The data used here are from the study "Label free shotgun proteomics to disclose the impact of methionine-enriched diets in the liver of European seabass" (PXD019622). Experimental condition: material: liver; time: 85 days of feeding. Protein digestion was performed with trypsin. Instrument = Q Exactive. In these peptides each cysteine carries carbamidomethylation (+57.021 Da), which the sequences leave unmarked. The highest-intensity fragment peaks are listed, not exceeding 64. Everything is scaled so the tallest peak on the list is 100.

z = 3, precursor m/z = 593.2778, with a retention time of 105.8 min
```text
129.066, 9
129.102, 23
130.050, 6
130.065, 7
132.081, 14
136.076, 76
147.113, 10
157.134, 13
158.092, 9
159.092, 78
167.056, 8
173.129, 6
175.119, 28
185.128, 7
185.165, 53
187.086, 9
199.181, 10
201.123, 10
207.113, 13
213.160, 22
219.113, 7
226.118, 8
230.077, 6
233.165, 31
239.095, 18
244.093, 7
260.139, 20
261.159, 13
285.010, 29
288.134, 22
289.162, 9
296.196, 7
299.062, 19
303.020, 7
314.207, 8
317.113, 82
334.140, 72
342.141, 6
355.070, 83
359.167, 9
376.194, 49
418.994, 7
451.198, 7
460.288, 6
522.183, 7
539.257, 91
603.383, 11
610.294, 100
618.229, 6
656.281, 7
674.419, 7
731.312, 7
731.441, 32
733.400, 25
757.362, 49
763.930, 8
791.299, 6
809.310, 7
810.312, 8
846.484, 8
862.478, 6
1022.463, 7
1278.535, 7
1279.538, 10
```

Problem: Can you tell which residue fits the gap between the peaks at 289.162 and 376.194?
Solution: The residue mass of serine (S) is 87.032, which matches the gap of 87.032.

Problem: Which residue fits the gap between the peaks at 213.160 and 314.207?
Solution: Here the gap is 101.047, a match for threonine (T) with its residue mass of 101.048.

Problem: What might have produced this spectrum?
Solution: LVTWYDNEFAYSNR
Conf.: very high, 99%
Also possible: none

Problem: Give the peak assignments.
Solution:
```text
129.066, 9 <n/a>
129.102, 23 <n/a>
130.050, 6 <n/a>
130.065, 7 <n/a>
132.081, 14 <n/a>
136.076, 76 <Imm-Y>
147.113, 10 <n/a>
157.134, 13 <n/a>
158.092, 9 <y1-NH3+>
159.092, 78 <Imm-W>
167.056, 8 <n/a>
173.129, 6 <int VT-CO>
175.119, 28 <y1+>
185.128, 7 <n/a>
185.165, 53 <a2+>
187.086, 9 <n/a>
199.181, 10 <n/a>
201.123, 10 <int VT>
207.113, 13 <n/a>
213.160, 22 <b2+>
219.113, 7 <int FA>
226.118, 8 <n/a>
230.077, 6 <int DN>
233.165, 31 <n/a>
239.095, 18 <n/a>
244.093, 7 <int NE>
260.139, 20 <int TW-CO>
261.159, 13 <n/a>
285.010, 29 <n/a>
288.134, 22 <int TW>
289.162, 9 <y2+>
296.196, 7 <b3-H2O+>
299.062, 19 <n/a>
303.020, 7 <n/a>
314.207, 8 <b3+>
317.113, 82 <n/a>
334.140, 72 <n/a>
342.141, 6 <n/a>
355.070, 83 <n/a>
359.167, 9 <y3-NH3+>
376.194, 49 <y3+>
418.994, 7 <n/a>
451.198, 7 <int TWY>
460.288, 6 <n/a>
522.183, 7 <int YDNE>
539.257, 91 <y4+>
603.383, 11 <n/a>
610.294, 100 <y5+>
618.229, 6 <n/a>
656.281, 7 <n/a>
674.419, 7 <n/a>
731.312, 7 <n/a>
731.441, 32 <n/a>
733.400, 25 <n/a>
757.362, 49 <y6+>
763.930, 8 <n/a>
791.299, 6 <n/a>
809.310, 7 <n/a>
810.312, 8 <n/a>
846.484, 8 <n/a>
862.478, 6 <n/a>
1022.463, 7 <n/a>
1278.535, 7 <y10+>
1279.538, 10 <y10+ isotope>
```

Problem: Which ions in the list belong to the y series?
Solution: y1, y2, y3, y4, y5, y6 and y10.

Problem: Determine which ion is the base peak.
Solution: The m/z 610.294 peak is y5+, meaning the last 5 residues (AYSNR), charge 1+.

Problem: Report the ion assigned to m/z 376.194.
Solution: m/z 376.194, ion y3+, the last 3 residues (SNR), charge 1+.